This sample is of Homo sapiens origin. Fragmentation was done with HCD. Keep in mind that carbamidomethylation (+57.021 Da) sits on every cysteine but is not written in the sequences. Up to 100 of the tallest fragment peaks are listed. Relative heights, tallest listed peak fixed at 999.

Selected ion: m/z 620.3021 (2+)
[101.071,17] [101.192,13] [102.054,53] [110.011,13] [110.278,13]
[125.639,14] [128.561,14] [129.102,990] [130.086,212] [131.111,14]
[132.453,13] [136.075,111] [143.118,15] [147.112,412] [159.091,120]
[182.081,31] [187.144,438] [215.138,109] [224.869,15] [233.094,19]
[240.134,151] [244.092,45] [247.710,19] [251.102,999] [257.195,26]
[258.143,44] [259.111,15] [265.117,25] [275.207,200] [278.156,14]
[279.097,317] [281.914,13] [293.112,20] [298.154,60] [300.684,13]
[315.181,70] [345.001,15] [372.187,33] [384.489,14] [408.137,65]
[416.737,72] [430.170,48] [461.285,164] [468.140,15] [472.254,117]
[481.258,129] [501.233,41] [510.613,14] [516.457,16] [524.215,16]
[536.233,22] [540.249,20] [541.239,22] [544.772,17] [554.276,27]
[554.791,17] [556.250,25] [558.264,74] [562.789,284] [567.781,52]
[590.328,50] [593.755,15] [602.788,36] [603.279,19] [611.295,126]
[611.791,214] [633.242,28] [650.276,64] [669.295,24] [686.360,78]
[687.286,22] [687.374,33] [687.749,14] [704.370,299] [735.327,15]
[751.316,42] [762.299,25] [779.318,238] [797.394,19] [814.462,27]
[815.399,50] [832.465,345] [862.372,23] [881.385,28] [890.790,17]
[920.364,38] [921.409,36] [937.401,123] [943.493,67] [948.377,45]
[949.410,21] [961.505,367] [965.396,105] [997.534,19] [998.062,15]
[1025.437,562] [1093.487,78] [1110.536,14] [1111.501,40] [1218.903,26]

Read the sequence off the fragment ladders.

Precursor m/z 620.3021 at 2+ works out to 1238.590 Da neutral mass.

y ions in order from the C-terminus, measured from water plus a proton (19.018):
y1 147.112: +128.094 = K
y2 275.207: +128.095 = K
y3 461.285: +186.078 = W
y4 590.328: +129.043 = E
y5 704.370: +114.042 = N
y6 832.465: +128.095 = K
y7 961.505: +129.040 = E
From the final y ion to the full peptide (MH+): 278.09 = a gap that may be D + Y, or F + M, or M + M(+15.99) (this step gives no order)

Series: b; read from: N-terminus; start: a proton (1.007):
b2 279.097: +278.090 = a gap that may be D + Y, or F + M, or M + M(+15.99) (this step gives no order)
b3 408.137: +129.040 = E
b4 536.233: +128.096 = K
b5 650.276: +114.043 = N
b6 779.318: +129.042 = E
b7 965.396: +186.078 = W
b8 1093.487: +128.091 = K
Step from the last b ion to MH+ less water: 128.10 = K

Partial sequence: [278.090]EKNEWKK.

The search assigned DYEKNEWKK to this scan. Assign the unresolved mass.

DY weighs 278.090, for the gap of 278.090.
Its calculated mass is 1238.593 Da, and the precursor gives 1238.590.

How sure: 0.99
Explained peaks: [(102.054, "imm. E"), (129.102, "y1-H2O"), (130.086, "y1-NH3"), (136.075, "imm. Y"), (147.112, "y1"), (159.091, "imm. W"), (240.134, "int EK-H2O"), (244.092, "int NE"), (251.102, "a2"), (257.195, "y2-H2O"), (258.143, "int EK"), (265.117, "int YE-CO"), (275.207, "y2"), (279.097, "b2"), (293.112, "int YE"), (315.181, "int WK"), (372.187, "int EKN"), (408.137, "b3"), (416.737, "y6++"), (430.170, "int NEW"), (461.285, "y3"), (472.254, "y7-H2O++"), (481.258, "y7++"), (536.233, "b4"), (554.276, "y8-NH3++"), (558.264, "int KNEW"), (562.789, "y8++"), (590.328, "y4"), (611.295, "parent-H2O++"), (611.791, "parent-NH3++"), (650.276, "b5"), (686.360, "y5-H2O"), (704.370, "y5"), (779.318, "b6"), (814.462, "y6-H2O"), (832.465, "y6"), (937.401, "a7"), (943.493, "y7-H2O"), (948.377, "b7-NH3"), (961.505, "y7"), (965.396, "b7"), (1093.487, "b8")]